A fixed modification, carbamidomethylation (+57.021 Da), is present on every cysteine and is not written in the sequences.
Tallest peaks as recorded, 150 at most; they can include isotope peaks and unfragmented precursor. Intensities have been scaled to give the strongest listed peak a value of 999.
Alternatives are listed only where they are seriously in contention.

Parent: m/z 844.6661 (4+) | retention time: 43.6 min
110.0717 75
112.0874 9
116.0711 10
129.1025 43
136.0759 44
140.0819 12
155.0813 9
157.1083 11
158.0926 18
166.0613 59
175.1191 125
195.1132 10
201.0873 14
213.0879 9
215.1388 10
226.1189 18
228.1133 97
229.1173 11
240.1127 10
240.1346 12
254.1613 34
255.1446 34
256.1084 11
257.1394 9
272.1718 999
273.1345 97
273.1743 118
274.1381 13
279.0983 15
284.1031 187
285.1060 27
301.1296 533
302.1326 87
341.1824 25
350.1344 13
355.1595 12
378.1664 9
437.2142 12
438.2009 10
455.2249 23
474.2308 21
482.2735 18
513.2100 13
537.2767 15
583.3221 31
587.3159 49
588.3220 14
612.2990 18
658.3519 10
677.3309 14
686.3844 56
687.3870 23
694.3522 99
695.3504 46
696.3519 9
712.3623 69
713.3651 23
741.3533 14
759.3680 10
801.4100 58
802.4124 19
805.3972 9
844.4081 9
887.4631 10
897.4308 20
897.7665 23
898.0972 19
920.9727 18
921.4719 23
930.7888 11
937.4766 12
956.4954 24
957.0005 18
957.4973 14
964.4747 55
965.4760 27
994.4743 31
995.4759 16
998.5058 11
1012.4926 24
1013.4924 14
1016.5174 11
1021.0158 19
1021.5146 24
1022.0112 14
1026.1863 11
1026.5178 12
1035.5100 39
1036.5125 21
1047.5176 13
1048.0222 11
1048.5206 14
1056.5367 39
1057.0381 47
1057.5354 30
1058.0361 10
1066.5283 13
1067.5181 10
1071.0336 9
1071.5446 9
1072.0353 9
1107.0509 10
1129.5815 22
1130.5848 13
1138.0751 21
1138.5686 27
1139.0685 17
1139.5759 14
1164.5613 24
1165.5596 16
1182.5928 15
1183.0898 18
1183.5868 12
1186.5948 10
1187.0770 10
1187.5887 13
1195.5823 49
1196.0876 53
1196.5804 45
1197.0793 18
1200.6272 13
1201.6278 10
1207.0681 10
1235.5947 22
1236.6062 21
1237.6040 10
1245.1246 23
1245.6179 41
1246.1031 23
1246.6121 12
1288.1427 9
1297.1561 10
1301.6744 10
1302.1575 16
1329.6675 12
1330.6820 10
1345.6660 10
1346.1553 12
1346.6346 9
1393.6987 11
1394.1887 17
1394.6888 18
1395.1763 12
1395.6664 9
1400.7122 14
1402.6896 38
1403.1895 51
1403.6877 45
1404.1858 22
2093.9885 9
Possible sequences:
  YHPDKNKEPGAEEKFKEIAEAYDVLSDPR (0.90)
Precursor error: -2.0 ppm; From protein: DnaJ homolog subfamily B member 1 (DNAJB1, P25685); Protein's organism: Homo sapiens; Residues whose order the peaks leave open: Y1-H2, P3-D4, K5-E8, P9-I18, S26-D27
Peak assignments: 110.0717 -> imm. H, 112.0874 -> imm. R-NH3, 136.0759 -> imm. Y, 155.0813 -> int PG, 157.1083 -> y1-H2O, 158.0926 -> y1-NH3, 175.1191 -> y1, 201.0873 -> int AE, 213.0879 -> int PD, 226.1189 -> int PGA, 254.1613 -> y2-H2O, 255.1446 -> y2-NH3, 272.1718 -> y2, 273.1345 -> a2, 273.1743 -> y2 iso1, 274.1381 -> a2 iso1, 279.0983 -> int YD, 301.1296 -> b2, 302.1326 -> b2 iso1, 341.1824 -> int PDK, 350.1344 -> int AYD, 355.1595 -> int EPGA, 378.1664 -> int YDV, 455.2249 -> int PDKN, 474.2308 -> y4, 513.2100 -> b4, 583.3221 -> int PDKNK, 587.3159 -> y5, 588.3220 -> y5 iso1, 612.2990 -> int PGAEEK, 686.3844 -> y6, 687.3870 -> y6 iso1, 712.3623 -> int PDKNKE, 713.3651 -> int PDKNKE iso1, 801.4100 -> y7, 802.4124 -> y7 iso1, 897.4308 -> b23(3+), 897.7665 -> b23(3+) iso1, 898.0972 -> b23(3+) iso2, 964.4747 -> y8, 965.4760 -> y8 iso1, 994.4743 -> b8-H2O, 995.4759 -> b8-H2O iso1, 1012.4926 -> b8, 1013.4924 -> b8 iso1, 1035.5100 -> y9, 1036.5125 -> y9 iso1, 1071.0336 -> b18(2+), 1071.5446 -> b18(2+) iso1, 1164.5613 -> y10, 1165.5596 -> y10 iso1, 1182.5928 -> y21(2+), 1183.0898 -> y21(2+) iso1, 1183.5868 -> y21(2+) iso2, 1235.5947 -> y11, 1236.6062 -> y11 iso1, 1237.6040 -> y11 iso2, 1302.1575 -> y23-H2O(2+)

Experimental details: Sample origin: Homo sapiens. Digested with trypsin. Precursors were fragmented using HCD.